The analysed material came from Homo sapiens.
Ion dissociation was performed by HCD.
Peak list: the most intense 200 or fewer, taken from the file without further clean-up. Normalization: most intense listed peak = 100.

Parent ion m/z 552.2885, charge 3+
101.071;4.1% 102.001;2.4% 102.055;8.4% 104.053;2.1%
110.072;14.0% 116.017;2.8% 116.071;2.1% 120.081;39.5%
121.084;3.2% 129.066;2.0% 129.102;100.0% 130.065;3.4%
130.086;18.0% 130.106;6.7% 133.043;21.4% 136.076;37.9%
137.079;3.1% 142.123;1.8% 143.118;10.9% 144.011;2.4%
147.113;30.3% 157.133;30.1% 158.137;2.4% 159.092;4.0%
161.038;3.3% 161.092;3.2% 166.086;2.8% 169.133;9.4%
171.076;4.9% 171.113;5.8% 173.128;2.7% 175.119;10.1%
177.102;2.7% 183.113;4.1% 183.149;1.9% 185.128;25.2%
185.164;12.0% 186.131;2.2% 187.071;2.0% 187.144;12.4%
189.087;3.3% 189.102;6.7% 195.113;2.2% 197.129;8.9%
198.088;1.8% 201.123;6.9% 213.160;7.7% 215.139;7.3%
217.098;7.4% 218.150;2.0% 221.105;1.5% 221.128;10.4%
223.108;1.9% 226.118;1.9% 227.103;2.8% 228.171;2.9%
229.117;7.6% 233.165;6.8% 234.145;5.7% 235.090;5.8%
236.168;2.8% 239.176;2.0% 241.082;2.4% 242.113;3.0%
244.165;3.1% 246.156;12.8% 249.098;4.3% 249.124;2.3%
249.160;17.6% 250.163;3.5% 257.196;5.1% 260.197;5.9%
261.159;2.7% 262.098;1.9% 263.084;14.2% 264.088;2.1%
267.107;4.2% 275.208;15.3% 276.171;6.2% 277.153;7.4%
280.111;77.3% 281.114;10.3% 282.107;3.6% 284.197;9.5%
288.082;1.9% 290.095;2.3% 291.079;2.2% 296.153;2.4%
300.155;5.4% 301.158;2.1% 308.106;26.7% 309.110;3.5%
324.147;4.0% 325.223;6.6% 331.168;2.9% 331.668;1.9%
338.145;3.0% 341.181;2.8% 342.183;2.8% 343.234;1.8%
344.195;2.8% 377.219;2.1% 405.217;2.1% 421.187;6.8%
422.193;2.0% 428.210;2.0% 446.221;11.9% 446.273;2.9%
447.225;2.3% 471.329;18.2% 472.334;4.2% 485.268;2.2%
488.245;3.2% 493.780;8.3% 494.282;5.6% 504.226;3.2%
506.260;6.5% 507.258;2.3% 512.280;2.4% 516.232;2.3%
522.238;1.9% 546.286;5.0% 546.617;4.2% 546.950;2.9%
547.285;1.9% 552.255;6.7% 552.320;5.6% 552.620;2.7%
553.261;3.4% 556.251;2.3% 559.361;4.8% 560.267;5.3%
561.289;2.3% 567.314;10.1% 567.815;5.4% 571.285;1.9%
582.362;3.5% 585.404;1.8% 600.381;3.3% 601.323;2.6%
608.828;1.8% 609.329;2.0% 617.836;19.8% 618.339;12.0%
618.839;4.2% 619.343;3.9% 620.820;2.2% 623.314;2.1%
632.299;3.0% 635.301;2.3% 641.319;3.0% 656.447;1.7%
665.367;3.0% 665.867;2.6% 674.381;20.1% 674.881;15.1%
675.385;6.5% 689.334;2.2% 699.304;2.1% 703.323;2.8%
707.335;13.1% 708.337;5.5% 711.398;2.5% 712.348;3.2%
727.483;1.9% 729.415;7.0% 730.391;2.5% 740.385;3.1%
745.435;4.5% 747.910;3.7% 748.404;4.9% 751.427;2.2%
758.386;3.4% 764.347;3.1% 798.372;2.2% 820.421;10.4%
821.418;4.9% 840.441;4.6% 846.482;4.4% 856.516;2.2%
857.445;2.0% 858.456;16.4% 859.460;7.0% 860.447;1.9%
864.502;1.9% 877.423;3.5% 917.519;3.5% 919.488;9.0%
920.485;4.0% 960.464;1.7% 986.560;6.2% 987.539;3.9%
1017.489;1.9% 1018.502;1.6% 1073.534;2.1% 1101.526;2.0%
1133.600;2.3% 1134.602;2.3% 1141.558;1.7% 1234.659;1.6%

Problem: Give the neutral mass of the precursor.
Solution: It comes to 1653.844 Da, via (m/z − 1.00728) × 3.

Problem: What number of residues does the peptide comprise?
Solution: 13 residues in total.

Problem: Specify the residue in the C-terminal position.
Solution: The residue is lysine (K).

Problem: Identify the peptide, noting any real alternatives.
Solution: C(cam)FITFKEEEPVKK - very high, 99%

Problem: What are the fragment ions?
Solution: 147.113 y1 | 275.208 y2 | 471.329 y4 | 236.168 y4++ | 729.415 y6 | 858.456 y7 | 986.560 y8 | 493.780 y8++ | 567.314 y9++ | 1234.659 y10 | 617.836 y10++ | 674.381 y11++ | 747.910 y12++ | 308.106 b2 | 421.187 b3 | 522.238 b4 | 129.102 y1-H2O | 130.086 y1-NH3 | 257.196 y2-H2O | 582.362 y5-H2O | 711.398 y6-H2O | 840.441 y7-H2O | 485.268 y8-NH3++ | 608.828 y10-H2O++ | 609.329 y10-NH3++ | 665.367 y11-H2O++ | 290.095 b2-H2O | 504.226 b4-H2O | 133.043 a1 | 280.111 a2 | 546.286 parent-H2O+++ | 325.223 int PVK | 377.219 int TFK | 506.260 int TFKE | 516.232 int KEEE | 102.055 E immonium | 120.081 F immonium | 121.084 F immonium M+1 | 130.106 y1-H2O M+1 | 281.114 a2 M+1 | 309.110 b2 M+1 | 422.193 b3 M+1 | 472.334 y4 M+1 | 494.282 y8++ M+1 | 507.258 int TFKE M+1 | 546.617 parent-H2O+++ M+1 | 546.950 parent-H2O+++ M+2 | 547.285 parent-H2O+++ M+3 | 567.815 y9++ M+1 | 618.339 y10++ M+1 | 618.839 y10++ M+2 | 619.343 y10++ M+3 | 665.867 y11-H2O++ M+1 | 674.881 y11++ M+1 | 675.385 y11++ M+2 | 859.460 y7 M+1